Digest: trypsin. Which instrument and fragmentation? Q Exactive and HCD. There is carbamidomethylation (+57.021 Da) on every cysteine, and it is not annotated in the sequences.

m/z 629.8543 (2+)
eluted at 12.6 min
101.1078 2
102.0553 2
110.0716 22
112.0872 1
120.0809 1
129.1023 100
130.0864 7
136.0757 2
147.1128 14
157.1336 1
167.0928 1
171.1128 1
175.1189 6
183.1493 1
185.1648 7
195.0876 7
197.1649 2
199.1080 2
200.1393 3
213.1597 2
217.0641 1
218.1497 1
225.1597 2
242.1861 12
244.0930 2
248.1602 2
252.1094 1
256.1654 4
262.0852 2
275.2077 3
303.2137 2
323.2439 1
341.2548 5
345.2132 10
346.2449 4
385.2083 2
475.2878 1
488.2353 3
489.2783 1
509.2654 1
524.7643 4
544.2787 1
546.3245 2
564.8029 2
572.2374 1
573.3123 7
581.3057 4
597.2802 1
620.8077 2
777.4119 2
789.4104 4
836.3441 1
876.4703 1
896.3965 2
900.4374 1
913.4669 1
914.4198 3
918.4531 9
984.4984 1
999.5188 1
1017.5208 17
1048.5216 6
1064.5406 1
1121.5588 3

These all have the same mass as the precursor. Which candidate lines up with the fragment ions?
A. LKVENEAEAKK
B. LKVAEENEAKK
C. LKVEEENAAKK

It's A: LKVENEAEAKK.

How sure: 0.99
Marked peaks:
129.10  y1-18
1017.52  y9
147.11  y1
242.19  b2
918.45  y8
573.31  y10^2
130.09  y1-17
341.25  b3
346.24  y3
789.41  y7
275.21  y2
546.32  y5
101.11  imm. K
102.06  imm. E
225.16  b2-17
564.80  y10-17^2
475.29  y4
999.52  y9-18
900.44  y8-18
913.47  b8
323.24  b3-18
984.50  b9
509.27  y9^2